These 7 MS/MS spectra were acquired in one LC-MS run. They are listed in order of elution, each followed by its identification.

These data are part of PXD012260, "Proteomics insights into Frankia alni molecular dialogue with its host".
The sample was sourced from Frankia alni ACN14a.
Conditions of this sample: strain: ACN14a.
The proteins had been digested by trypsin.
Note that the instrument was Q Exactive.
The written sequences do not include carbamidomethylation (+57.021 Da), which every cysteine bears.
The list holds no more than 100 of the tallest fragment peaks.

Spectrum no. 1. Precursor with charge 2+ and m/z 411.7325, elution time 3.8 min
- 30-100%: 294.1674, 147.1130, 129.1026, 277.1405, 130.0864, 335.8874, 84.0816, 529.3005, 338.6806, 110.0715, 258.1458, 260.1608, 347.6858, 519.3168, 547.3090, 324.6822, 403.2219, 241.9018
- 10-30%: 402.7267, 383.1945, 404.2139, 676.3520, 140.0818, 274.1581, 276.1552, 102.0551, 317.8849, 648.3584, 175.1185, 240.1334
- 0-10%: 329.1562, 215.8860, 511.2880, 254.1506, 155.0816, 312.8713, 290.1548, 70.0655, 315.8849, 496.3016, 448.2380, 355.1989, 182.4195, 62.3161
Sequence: HRPGVEK
Est. probability: 95%
PTMs: none
Monoisotopic mass: 821.4508 Da
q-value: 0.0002
Source protein: methionine--tRNA ligase (metG, Q0RS10)
Peaks accounted for: 70.0655 [imm. P] | 84.0816 [imm. K-NH3] | 102.0551 [imm. E] | 110.0715 [imm. H] | 129.1026 [y1-H2O] | 130.0864 [y1-NH3] | 147.1130 [y1] | 155.0816 [internal PG] | 254.1506 [internal PGV] | 258.1458 [y2-H2O] | 274.1581 [b5++] | 276.1552 [y2] | 277.1405 [b2-NH3] | 294.1674 [b2] | 338.6806 [b6++] | 383.1945 [internal PGVE] | 402.7267 [precursor-H2O++] | 403.2219 [precursor-NH3++] | 448.2380 [b4] | 511.2880 [y5-H2O] | 519.3168 [a5] | 529.3005 [y5] | 547.3090 [b5] | 648.3584 [a6] | 676.3520 [b6]

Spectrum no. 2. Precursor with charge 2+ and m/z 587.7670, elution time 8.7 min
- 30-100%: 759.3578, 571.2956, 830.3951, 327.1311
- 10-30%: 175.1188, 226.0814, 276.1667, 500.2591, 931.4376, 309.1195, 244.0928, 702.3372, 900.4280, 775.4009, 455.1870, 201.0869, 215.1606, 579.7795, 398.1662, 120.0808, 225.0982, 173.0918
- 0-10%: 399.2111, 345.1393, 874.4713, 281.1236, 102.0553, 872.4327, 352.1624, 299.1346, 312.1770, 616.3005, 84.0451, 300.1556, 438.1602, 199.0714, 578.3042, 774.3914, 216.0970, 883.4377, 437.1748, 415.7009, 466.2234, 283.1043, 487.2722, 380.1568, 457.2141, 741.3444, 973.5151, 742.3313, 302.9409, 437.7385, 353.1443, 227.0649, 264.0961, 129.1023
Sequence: ENTAGMATSHR
Est. probability: 99%
PTMs: none
Monoisotopic mass: 1173.5197 Da
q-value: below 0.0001
Source protein: Protein-export membrane protein SecF (secF, Q0RNU2)
Peaks accounted for: 84.0451 [imm. E-H2O] | 102.0553 [a1] | 173.0918 [internal TA] | 175.1188 [y1] | 216.0970 [a2] | 225.0982 [internal SH] | 226.0814 [b2-H2O] | 227.0649 [b2-NH3] | 244.0928 [b2] | 312.1770 [y2] | 327.1311 [b3-H2O] | 345.1393 [b3] | 398.1662 [b4-H2O] | 399.2111 [y3] | 415.7009 [y8++] | 455.1870 [b5-H2O] | 457.2141 [y9-H2O++] | 466.2234 [y9++] | 500.2591 [y4] | 571.2956 [y5] | 702.3372 [y6] | 741.3444 [y7-H2O] | 742.3313 [y7-NH3] | 759.3578 [y7] | 830.3951 [y8] | 931.4376 [y9]

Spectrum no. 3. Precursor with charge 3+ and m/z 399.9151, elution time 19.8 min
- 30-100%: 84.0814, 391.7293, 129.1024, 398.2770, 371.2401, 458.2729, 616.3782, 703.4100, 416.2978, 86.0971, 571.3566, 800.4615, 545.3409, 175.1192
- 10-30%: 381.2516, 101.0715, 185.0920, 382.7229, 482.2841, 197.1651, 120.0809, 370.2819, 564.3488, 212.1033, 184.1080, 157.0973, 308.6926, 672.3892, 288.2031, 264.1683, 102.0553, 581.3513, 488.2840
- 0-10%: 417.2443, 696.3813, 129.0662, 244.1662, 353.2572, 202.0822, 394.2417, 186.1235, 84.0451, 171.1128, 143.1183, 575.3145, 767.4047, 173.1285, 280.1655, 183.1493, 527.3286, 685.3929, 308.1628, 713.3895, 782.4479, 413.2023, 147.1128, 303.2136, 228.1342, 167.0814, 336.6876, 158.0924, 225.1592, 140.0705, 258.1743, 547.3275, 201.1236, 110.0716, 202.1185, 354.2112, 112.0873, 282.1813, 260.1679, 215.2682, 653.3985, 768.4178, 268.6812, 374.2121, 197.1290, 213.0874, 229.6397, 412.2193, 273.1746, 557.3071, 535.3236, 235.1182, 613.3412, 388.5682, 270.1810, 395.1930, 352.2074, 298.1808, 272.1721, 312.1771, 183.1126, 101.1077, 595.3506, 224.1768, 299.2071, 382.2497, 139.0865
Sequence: KLGVPSAEIRK
Est. probability: 99%
PTMs: none
Monoisotopic mass: 1196.7241 Da
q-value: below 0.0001
Source protein: Malate dehydrogenase (mdh, Q0RE66)
Peaks accounted for: 84.0451 [imm. E-H2O] | 84.0814 [imm. K-NH3] | 86.0971 [imm. L/I] | 101.1077 [a1] | 102.0553 [imm. E] | 112.0873 [imm. R-NH3] | 129.1024 [y1-H2O] | 147.1128 [y1] | 224.1768 [b2-H2O] | 225.1592 [b2-NH3] | 264.1683 [y4-H2O++] | 270.1810 [internal LGV] | 273.1746 [y4++] | 282.1813 [b3-NH3] | 299.2071 [b3] | 303.2136 [y2] | 308.6926 [y5++] | 352.2074 [y6++] | 370.2819 [a4] | 381.2516 [b4-NH3] | 382.7229 [b8-H2O++] | 394.2417 [precursor-NH3+++] | 398.2770 [b4] | 416.2978 [y3] | 527.3286 [y4-H2O] | 535.3236 [y10++] | 545.3409 [y4] | 564.3488 [b6-H2O] | 616.3782 [y5] | 653.3985 [b7] | 685.3929 [y6-H2O] | 703.4100 [y6] | 782.4479 [b8] | 800.4615 [y7]

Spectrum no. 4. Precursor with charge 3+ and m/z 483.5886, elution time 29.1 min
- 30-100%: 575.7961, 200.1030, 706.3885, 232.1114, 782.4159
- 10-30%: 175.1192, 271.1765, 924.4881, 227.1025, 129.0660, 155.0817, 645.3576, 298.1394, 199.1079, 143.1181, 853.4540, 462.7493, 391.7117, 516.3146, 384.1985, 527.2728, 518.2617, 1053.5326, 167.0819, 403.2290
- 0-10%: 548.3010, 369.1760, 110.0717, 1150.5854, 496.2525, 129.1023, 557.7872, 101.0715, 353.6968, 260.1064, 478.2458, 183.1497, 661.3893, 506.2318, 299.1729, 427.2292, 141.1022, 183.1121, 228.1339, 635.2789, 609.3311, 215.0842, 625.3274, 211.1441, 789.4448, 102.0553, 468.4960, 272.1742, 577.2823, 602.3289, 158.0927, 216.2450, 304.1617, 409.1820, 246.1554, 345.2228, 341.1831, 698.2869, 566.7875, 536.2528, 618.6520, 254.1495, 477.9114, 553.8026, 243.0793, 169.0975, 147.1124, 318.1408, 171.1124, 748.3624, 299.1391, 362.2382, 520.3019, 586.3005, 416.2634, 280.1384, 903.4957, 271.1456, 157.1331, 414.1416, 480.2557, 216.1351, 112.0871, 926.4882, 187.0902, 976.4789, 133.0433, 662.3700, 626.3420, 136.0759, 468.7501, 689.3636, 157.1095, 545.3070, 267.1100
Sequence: AGAVPEAAHEIVER
Est. probability: 99%
PTMs: none
Monoisotopic mass: 1447.7419 Da
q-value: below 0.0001
Source protein: Peptidase (FRAAL6598, Q0RBG5)
Peaks accounted for: 101.0715 [a2] | 102.0553 [imm. E] | 110.0717 [imm. H] | 112.0871 [imm. R-NH3] | 129.0660 [b2] | 143.1181 [internal AV-CO] | 157.1095 [y1-H2O] | 158.0927 [y1-NH3] | 171.1124 [internal AV] | 175.1192 [y1] | 199.1079 [internal PE-CO] | 200.1030 [b3] | 227.1025 [internal PE] | 228.1339 [internal GAV] | 267.1100 [internal HE] | 271.1765 [a4] | 280.1384 [internal AAH] | 298.1394 [internal PEA] | 299.1729 [b4] | 304.1617 [y2] | 369.1760 [internal PEAA] | 391.7117 [y6++] | 403.2290 [y3] | 409.1820 [internal EAAH] | 427.2292 [y7++] | 462.7493 [y8++] | 477.9114 [precursor-NH3+++] | 516.3146 [y4] | 518.2617 [y9-H2O++] | 527.2728 [y9++] | 566.7875 [y10-H2O++] | 575.7961 [y10++] | 625.3274 [y11++] | 635.2789 [internal PEAAHE] | 645.3576 [y5] | 689.3636 [y13++] | 782.4159 [y6] | 853.4540 [y7] | 924.4881 [y8] | 1053.5326 [y9] | 1150.5854 [y10]

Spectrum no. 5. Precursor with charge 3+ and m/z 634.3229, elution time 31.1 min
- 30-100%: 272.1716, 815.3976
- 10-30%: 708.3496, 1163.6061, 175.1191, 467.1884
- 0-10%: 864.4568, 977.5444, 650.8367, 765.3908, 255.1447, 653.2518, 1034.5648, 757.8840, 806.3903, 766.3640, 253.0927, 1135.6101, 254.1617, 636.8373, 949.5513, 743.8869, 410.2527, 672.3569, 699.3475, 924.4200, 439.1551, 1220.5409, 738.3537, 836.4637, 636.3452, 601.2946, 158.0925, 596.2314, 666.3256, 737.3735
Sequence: VGPRPEEVLGEHDVDPR
Est. probability: 99%
PTMs: none
Monoisotopic mass: 1899.9439 Da
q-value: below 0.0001
Source protein: Amidohydrolase (FRAAL0327, Q0RTU5)
Peaks accounted for: 158.0925 [y1-NH3] | 175.1191 [y1] | 253.0927 [internal HD] | 254.1617 [y2-H2O] | 255.1447 [y2-NH3] | 272.1716 [y2] | 410.2527 [b4] | 439.1551 [internal GEHD] | 467.1884 [internal HDVD] | 601.2946 [y5] | 636.3452 [b6] | 650.8367 [b12++] | 699.3475 [b13-H2O++] | 708.3496 [b13++] | 738.3537 [y6] | 757.8840 [b14++] | 765.3908 [b7] | 806.3903 [b15-H2O++] | 815.3976 [b15++] | 836.4637 [a8] | 864.4568 [b8] | 924.4200 [y8] | 949.5513 [a9] | 977.5444 [b9] | 1034.5648 [b10] | 1135.6101 [a11] | 1163.6061 [b11]

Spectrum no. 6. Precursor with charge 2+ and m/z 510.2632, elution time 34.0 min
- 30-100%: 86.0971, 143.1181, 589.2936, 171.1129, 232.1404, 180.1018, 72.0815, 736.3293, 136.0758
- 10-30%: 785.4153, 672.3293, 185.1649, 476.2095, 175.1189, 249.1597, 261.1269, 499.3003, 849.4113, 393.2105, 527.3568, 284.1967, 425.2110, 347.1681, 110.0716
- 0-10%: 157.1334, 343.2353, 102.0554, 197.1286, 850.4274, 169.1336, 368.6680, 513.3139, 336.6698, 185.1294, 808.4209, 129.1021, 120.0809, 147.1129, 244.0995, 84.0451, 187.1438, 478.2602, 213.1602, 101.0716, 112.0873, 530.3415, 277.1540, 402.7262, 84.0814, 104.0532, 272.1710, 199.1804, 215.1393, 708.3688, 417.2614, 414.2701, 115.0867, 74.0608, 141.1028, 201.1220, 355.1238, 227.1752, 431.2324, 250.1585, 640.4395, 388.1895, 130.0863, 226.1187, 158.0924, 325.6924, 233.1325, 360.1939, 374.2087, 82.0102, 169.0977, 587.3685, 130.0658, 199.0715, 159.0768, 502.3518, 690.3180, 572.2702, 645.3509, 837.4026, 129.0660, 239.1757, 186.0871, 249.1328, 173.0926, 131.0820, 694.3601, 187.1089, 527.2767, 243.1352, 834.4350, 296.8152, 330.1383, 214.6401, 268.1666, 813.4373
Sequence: AVLM[Oxidation]LEDGR
Est. probability: 99%
PTMs: oxidation on M4
Monoisotopic mass: 1018.5117 Da
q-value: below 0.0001
Source protein: Carbamoyl phosphate synthase small chain (carA, Q0RF80)
Peaks accounted for: 72.0815 [imm. V] | 84.0451 [imm. E-H2O] | 86.0971 [imm. L/I] | 102.0554 [imm. E] | 104.0532 [imm. M] | 112.0873 [imm. R-NH3] | 143.1181 [a2] | 158.0924 [y1-NH3] | 171.1129 [b2] | 175.1189 [y1] | 185.1649 [internal VL-CO] | 213.1602 [internal VL] | 215.1393 [internal LE-CO] | 232.1404 [y2] | 233.1325 [internal LM[Oxidation]-CO] | 243.1352 [internal LE] | 261.1269 [internal LM[Oxidation]] | 284.1967 [b3] | 330.1383 [y3-NH3] | 336.6698 [y6-CH4SO++] | 347.1681 [y3] | 360.1939 [internal VLM[Oxidation]] | 368.6680 [y6++] | 374.2087 [internal LM[Oxidation]L] | 393.2105 [y7-CH4SO++] | 425.2110 [y7++] | 431.2324 [b4] | 476.2095 [y4] | 478.2602 [precursor-CH4SO++] | 572.2702 [y5-NH3] | 589.2936 [y5] | 672.3293 [y6-CH4SO] | 736.3293 [y6] | 785.4153 [y7-CH4SO] | 849.4113 [y7]

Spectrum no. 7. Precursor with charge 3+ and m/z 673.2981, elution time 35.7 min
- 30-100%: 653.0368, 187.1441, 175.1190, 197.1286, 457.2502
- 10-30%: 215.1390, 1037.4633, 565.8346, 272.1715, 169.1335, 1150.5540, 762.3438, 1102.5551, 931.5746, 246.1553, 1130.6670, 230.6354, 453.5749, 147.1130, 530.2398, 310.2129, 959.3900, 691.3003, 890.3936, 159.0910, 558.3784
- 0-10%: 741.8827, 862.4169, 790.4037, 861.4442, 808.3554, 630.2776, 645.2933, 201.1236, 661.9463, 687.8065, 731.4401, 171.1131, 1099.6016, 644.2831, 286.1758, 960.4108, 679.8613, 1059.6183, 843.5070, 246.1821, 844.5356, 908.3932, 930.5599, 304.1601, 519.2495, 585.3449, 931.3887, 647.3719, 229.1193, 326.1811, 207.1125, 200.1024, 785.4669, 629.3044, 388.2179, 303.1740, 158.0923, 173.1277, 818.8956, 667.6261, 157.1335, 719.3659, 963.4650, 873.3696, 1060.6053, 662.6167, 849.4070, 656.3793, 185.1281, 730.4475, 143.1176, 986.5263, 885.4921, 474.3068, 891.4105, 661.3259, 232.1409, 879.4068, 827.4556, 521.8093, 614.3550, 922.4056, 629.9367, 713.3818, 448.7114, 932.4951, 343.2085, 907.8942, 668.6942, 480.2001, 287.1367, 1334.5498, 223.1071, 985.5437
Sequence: WGREDWEYAYSDRER
Est. probability: 90%
PTMs: none
Monoisotopic mass: 2016.8715 Da
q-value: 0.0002
Source protein: DNA gyrase subunit B (gyrB, Q0RUP2)
Peaks accounted for: 158.0923 [y1-NH3] | 159.0910 [imm. W] | 175.1190 [y1] | 230.6354 [y3++] | 287.1367 [y2-NH3] | 304.1601 [y2] | 448.7114 [y7++] | 480.2001 [b7++] | 530.2398 [y8++] | 644.2831 [b5] | 645.2933 [y5-NH3] | 667.6261 [precursor-NH3+++] | 687.8065 [y10++] | 808.3554 [y6-NH3] | 879.4068 [y7-NH3] | 907.8942 [y14-NH3++] | 922.4056 [b14++] | 959.3900 [b7]